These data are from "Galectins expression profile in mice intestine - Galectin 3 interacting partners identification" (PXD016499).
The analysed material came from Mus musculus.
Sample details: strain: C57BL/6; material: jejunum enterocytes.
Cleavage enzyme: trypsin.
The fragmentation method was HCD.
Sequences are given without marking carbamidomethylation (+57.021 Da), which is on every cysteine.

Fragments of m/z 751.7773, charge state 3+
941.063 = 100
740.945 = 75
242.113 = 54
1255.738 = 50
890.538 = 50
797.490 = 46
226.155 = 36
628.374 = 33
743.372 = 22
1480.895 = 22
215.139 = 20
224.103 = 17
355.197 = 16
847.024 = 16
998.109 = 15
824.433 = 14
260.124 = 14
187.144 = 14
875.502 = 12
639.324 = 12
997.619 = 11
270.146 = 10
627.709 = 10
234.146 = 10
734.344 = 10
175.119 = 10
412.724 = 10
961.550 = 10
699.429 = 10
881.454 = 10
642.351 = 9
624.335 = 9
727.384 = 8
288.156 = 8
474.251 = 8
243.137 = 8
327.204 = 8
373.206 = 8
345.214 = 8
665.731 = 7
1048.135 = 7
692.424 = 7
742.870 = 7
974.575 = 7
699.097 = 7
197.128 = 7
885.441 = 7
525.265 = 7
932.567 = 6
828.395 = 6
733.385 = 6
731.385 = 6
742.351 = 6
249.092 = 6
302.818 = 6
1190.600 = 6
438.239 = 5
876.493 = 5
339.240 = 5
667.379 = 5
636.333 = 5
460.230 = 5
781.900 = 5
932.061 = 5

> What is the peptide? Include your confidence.
GTTITSVLPKPALVASRVEVSK (confidence 0.99)

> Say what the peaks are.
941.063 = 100 y18++
740.945 = 75 y14++
242.113 = 54 b3-H2O+
1255.738 = 50 y12+
890.538 = 50 y17++
797.490 = 46 y15++
226.155 = 36 internal PK
628.374 = 33 y12++
743.372 = 22 ?
1480.895 = 22 y14+
215.139 = 20 internal TI
224.103 = 17 ?
355.197 = 16 b4-H2O+
847.024 = 16 y16++
998.109 = 15 ?
824.433 = 14 ?
260.124 = 14 b3+
187.144 = 14 internal TI-CO
875.502 = 12 y8+
639.324 = 12 ?
997.619 = 11 y19++
270.146 = 10 internal TSV-H2O
627.709 = 10 ?
234.146 = 10 y2+
734.344 = 10 ?
175.119 = 10 ?
412.724 = 10 ?
961.550 = 10 ?
699.429 = 10 ?
881.454 = 10 ?
642.351 = 9 b7-H2O+
624.335 = 9 ?
727.384 = 8 ?
288.156 = 8 internal TSV
474.251 = 8 b5+
243.137 = 8 ?
327.204 = 8 ?
373.206 = 8 b4+
345.214 = 8 a4+
665.731 = 7 ?
1048.135 = 7 y20++
692.424 = 7 y13++
742.870 = 7 ?
974.575 = 7 y9+
699.097 = 7 ?
197.128 = 7 internal TI-H2O
885.441 = 7 ?
525.265 = 7 ?
932.567 = 6 y18-NH3++
828.395 = 6 ?
733.385 = 6 ?
731.385 = 6 ?
742.351 = 6 ?
249.092 = 6 ?
302.818 = 6 ?
1190.600 = 6 ?
438.239 = 5 ?
876.493 = 5 ?
339.240 = 5 internal LPK
667.379 = 5 ?
636.333 = 5 ?
460.230 = 5 ?
781.900 = 5 ?
932.061 = 5 y18-H2O++

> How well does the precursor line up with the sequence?
Computed m/z 751.7774, giving -0.1 ppm error.

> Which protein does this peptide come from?
Carbamoyl-phosphate synthase [ammonia], mitochondrial (Cps1, Q8C196), residues 403 to 424.

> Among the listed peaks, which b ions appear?
b3, b4 and b5.

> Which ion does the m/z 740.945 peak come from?
m/z 740.945 is due to y14++, that is, the last 14 residues (PKPALVASRVEVSK), charge 2+.